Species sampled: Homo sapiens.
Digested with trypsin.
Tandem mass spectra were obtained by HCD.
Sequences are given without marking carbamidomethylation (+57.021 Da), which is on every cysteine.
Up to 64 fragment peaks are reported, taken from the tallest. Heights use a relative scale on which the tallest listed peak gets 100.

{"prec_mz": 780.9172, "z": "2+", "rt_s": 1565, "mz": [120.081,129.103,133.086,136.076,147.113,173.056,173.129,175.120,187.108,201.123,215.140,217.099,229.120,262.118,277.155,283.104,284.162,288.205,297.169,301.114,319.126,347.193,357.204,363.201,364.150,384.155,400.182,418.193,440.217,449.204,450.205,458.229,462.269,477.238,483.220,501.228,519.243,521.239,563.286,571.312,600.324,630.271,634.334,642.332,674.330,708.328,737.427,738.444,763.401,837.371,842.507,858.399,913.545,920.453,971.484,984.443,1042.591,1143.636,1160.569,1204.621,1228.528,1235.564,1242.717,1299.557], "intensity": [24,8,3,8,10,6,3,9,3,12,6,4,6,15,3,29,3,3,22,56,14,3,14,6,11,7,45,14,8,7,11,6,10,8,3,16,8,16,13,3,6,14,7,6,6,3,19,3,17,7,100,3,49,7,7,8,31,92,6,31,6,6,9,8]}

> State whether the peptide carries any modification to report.
Yes (carbamylation on the N-terminus).

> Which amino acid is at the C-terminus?
It is arginine (R).

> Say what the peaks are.
m/z 175.120: y1
m/z 363.201: y3
m/z 462.269: y4
m/z 842.507: y8
m/z 913.545: y9
m/z 1042.591: y10
m/z 1143.636: y11
m/z 1242.717: y12
m/z 319.126: b3
m/z 418.193: b4
m/z 519.243: b5
m/z 301.114: b3-H2O
m/z 400.182: b4-H2O
m/z 501.228: b5-H2O
m/z 630.271: b6-H2O
m/z 173.129: int(TV-CO)
m/z 201.123: int(TV)

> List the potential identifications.
[+43.0058]-SSTVTEAPIAVVTSR (99%)

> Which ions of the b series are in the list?
b3, b4 and b5.

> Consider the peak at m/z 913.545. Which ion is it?
The signal at m/z 913.545 corresponds to y9, namely the last 9 residues (APIAVVTSR), charge 1+.

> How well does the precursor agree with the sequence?
With a calculated m/z of 780.9150, the error comes to +2.8 ppm.